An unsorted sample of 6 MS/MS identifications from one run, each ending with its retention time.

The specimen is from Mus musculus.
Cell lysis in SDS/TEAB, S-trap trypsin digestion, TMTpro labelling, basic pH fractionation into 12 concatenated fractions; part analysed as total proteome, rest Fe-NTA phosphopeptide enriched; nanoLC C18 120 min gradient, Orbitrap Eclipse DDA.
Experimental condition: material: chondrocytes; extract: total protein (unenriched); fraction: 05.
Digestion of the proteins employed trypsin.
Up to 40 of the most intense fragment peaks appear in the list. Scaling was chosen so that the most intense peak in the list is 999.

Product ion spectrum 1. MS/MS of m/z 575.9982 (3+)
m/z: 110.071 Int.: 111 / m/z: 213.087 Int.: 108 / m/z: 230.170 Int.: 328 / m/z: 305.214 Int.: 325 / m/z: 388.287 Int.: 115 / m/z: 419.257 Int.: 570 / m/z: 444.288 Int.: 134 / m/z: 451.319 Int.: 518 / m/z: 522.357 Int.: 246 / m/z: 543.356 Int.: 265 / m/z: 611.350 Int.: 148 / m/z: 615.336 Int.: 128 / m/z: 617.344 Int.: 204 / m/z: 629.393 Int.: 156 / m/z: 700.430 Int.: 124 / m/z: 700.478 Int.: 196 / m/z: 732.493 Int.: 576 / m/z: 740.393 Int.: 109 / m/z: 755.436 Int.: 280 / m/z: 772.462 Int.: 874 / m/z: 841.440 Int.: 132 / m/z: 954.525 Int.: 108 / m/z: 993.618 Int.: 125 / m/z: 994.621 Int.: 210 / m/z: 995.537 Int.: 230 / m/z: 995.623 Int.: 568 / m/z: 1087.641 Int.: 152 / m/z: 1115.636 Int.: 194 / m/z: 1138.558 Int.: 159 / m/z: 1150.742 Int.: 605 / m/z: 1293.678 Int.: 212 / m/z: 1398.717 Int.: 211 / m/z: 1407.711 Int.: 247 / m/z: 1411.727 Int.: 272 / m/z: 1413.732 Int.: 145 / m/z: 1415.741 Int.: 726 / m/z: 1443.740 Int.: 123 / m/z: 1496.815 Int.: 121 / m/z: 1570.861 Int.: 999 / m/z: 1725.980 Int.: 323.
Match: (+304.21)-RVPDITEC(+57.02)K(+304.21)
Confidence in the match: 99%
Matched peaks:
y1 451.319
y2 611.350
y3 740.393
y4 841.440
y5 954.525
b4 772.462
b7 1115.636
b2-NH3 543.356
b4-NH3 755.436
a7 1087.641
precursor 1725.980
whole tag 305.214
Retention time: 60.1 min

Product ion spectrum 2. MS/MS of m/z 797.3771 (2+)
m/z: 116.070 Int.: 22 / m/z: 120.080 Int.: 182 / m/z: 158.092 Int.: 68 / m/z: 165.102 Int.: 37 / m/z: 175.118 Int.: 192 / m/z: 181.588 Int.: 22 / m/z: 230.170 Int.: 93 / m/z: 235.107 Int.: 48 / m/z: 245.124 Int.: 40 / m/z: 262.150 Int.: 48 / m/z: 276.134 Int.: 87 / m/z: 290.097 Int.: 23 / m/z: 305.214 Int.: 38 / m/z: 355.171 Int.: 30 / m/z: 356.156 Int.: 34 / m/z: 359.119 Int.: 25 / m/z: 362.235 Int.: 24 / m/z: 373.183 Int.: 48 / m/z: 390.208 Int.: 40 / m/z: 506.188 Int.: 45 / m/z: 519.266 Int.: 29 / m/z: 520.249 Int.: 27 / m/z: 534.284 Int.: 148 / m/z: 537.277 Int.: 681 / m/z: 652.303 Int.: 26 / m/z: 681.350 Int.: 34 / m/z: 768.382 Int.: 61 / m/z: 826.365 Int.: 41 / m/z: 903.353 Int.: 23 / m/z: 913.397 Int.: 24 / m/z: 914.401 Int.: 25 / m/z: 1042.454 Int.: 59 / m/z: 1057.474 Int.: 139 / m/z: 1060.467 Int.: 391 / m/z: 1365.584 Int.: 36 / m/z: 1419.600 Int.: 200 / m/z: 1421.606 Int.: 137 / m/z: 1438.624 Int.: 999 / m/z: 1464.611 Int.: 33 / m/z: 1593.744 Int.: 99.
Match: (+304.21)-GGDFSSSDFQSR
Confidence in the match: 99%
Matched peaks:
y1 175.118
y2 262.150
y3 390.208
y4 537.277
y5 652.303
y7 826.365
y8 913.397
y9 1060.467
b1 362.235
b3 534.284
b4 681.350
b5 768.382
b8 1057.474
y1-NH3 158.092
y2-NH3 245.124
y3-NH3 373.183
y4-H2O 519.266
y4-NH3 520.249
y9-H2O 1042.454
precursor 1593.744
internal FS 235.107
internal FQ 276.134
internal SSD 290.097
F immonium 120.080
whole tag 305.214
y8 M+1 914.401
Retention time: 55.1 min

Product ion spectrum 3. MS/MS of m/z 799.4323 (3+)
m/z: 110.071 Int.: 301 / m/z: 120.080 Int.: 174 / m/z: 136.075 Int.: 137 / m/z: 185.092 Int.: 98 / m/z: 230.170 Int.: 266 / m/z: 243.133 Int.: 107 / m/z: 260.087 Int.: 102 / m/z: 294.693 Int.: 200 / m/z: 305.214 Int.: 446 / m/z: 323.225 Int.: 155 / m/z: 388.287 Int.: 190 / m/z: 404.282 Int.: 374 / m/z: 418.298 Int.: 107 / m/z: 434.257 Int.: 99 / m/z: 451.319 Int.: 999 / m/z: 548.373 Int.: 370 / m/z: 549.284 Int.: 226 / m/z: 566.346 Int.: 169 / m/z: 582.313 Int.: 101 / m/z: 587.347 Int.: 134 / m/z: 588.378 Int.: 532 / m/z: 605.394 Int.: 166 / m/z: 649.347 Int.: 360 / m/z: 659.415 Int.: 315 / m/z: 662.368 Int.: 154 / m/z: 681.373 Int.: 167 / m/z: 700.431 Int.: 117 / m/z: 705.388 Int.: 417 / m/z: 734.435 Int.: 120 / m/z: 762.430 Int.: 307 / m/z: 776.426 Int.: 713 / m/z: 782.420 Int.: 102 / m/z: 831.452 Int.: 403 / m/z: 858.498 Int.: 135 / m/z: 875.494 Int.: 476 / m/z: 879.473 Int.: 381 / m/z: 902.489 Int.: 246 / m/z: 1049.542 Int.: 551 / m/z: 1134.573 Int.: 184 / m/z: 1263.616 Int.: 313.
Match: (+304.21)-VWDAVSGDELM(+15.99)TLAHK(+304.21)
Confidence in the match: 99%
Matched peaks:
y1 451.319
y2 588.378
y2++ 294.693
y3 659.415
b1 404.282
b3 705.388
b4 776.426
b5 875.494
b8 1134.573
b9 1263.616
internal EL 243.133
internal SGD 260.087
H immonium 110.071
whole tag 305.214
Retention time: 102.0 min

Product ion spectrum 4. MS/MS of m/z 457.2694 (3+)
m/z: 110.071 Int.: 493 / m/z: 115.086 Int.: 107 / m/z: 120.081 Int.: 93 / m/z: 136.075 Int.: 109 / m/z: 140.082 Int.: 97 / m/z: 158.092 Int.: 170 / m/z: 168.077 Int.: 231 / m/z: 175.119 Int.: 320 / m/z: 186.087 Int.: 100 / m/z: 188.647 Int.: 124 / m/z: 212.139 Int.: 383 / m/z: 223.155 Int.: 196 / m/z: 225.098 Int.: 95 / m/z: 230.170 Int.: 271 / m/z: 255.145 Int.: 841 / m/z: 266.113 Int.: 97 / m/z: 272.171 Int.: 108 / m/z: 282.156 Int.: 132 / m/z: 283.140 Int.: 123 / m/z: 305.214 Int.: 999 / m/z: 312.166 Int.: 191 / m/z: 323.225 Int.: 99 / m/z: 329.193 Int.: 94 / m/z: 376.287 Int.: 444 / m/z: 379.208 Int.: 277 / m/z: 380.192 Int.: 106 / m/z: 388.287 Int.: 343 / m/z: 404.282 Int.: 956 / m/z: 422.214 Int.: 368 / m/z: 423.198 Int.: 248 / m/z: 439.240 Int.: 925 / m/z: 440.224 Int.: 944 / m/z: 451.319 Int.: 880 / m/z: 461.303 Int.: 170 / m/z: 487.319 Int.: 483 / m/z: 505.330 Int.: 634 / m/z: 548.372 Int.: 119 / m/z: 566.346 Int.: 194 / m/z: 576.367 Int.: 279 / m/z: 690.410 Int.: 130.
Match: (+304.21)-VTANNDK(+304.21)
Confidence in the match: 99%
Matched peaks:
y1 451.319
y2 566.346
b1 404.282
b2 505.330
b3 576.367
b4 690.410
b2-H2O 487.319
a1 376.287
a3 548.372
whole tag 305.214
Retention time: 40.1 min

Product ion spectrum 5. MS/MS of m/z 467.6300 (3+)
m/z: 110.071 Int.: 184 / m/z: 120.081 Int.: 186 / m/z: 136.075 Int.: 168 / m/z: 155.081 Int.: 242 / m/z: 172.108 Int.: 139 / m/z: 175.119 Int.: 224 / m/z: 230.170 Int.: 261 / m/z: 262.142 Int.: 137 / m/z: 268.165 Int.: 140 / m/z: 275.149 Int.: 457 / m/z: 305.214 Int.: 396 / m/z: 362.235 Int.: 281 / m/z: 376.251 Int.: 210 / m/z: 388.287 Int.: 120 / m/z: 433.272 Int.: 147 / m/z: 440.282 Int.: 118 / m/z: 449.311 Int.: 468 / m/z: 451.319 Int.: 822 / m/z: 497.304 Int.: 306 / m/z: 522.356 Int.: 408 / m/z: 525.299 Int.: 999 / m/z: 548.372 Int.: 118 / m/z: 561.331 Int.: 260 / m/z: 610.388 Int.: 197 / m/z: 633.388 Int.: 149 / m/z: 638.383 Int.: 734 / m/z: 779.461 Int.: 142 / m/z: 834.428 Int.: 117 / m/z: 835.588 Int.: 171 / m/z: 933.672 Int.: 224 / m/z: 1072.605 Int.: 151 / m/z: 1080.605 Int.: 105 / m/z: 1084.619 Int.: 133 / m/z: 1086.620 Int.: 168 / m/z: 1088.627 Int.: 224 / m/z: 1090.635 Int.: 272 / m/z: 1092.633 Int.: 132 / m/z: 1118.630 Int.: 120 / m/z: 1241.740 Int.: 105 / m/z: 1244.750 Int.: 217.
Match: (+304.21)-GYILQAK(+304.21)
Confidence in the match: 95%
Matched peaks:
y1 451.319
y2 522.356
b1 362.235
b2 525.299
b3 638.383
y3-NH3 633.388
a2 497.304
a3 610.388
Y immonium 136.075
whole tag 305.214
Retention time: 75.6 min

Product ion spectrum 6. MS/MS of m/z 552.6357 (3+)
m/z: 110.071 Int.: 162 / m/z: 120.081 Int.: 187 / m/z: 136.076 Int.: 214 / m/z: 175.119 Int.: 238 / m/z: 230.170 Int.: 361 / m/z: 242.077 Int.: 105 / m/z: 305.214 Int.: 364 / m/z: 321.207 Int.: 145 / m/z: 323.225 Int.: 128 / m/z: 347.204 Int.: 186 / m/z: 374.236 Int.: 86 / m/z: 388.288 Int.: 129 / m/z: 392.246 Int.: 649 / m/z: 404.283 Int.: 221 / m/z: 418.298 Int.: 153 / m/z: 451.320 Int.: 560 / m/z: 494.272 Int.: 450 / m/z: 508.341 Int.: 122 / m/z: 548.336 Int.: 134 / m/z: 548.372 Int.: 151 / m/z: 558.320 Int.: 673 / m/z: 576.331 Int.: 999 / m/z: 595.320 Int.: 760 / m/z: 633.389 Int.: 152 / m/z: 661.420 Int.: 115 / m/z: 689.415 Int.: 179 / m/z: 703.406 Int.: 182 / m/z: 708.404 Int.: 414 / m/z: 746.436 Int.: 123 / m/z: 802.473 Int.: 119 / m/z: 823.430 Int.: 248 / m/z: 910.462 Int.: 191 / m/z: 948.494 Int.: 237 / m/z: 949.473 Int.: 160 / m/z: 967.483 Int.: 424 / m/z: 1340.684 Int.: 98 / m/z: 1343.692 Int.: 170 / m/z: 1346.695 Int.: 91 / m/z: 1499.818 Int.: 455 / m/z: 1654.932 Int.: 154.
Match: (+304.21)-SPSLGSDLTFATR
Confidence in the match: 99%
Matched peaks:
y1 175.119
y3 347.204
y4 494.272
y5 595.320
y6 708.404
y7 823.430
y8 910.462
y9 967.483
b1 392.246
b3 576.331
b4 689.415
b5 746.436
b7 948.494
y9-H2O 949.473
b3-H2O 558.320
a3 548.336
a4 661.420
F immonium 120.081
whole tag 305.214
Retention time: 84.3 min